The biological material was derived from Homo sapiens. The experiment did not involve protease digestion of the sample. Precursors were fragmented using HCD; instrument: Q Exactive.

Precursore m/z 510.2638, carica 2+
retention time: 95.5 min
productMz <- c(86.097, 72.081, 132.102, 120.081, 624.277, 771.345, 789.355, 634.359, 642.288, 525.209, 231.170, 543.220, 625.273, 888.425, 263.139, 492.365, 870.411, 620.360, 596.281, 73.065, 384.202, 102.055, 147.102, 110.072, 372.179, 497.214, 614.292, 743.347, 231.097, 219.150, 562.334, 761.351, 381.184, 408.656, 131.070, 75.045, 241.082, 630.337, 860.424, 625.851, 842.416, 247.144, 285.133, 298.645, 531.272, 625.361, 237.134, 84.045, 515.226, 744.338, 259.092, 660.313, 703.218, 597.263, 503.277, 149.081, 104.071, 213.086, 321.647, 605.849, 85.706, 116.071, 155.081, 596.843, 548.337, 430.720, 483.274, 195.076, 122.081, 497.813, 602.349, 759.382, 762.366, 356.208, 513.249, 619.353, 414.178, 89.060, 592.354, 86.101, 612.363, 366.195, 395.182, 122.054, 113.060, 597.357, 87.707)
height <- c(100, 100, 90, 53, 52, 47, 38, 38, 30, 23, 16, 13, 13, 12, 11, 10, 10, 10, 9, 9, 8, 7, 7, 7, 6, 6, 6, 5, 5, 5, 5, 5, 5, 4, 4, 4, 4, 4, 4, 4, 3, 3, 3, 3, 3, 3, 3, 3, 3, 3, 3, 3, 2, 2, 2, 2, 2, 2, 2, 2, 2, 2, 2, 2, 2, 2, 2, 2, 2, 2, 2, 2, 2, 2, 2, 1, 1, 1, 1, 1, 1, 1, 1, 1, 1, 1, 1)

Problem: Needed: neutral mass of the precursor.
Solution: The neutral mass is 1018.513 Da, from (m/z − 1.00728) × 2.

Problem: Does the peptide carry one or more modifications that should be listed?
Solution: None to report.

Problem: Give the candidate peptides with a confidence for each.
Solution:
1. EEFHVFVL (confidence 99%)

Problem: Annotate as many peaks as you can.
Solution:
mz,ion
132.102,y1
231.170,y2
259.092,b2
543.220,b4
642.288,b5
321.647,b5^2
789.355,b6
395.182,b6^2
888.425,b7
241.082,b2-H2O
525.209,b4-H2O
624.277,b5-H2O
771.345,b6-H2O
870.411,b7-H2O
102.055,a1
231.097,a2
515.226,a4
614.292,a5
860.424,a7
219.150,int. VF-CO
237.134,int. HV
247.144,int. VF
285.133,int. FH
384.202,int. FHV
414.178,int. EFH
483.274,int. HVFV
513.249,int. EFHV
531.272,int. FHVF
72.081,immonium V
84.045,immonium E-H2O
86.097,immonium L/I
110.072,immonium H
120.081,immonium F

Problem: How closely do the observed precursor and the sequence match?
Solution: Taking 510.2635 as the calculated m/z, the error equals +0.7 ppm.

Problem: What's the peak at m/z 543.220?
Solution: m/z 543.220: b4, the first 4 residues (EEFH), charge 1+.

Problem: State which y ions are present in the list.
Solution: y1 and y2.

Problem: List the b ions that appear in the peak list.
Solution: b2, b4, b5, b6 and b7.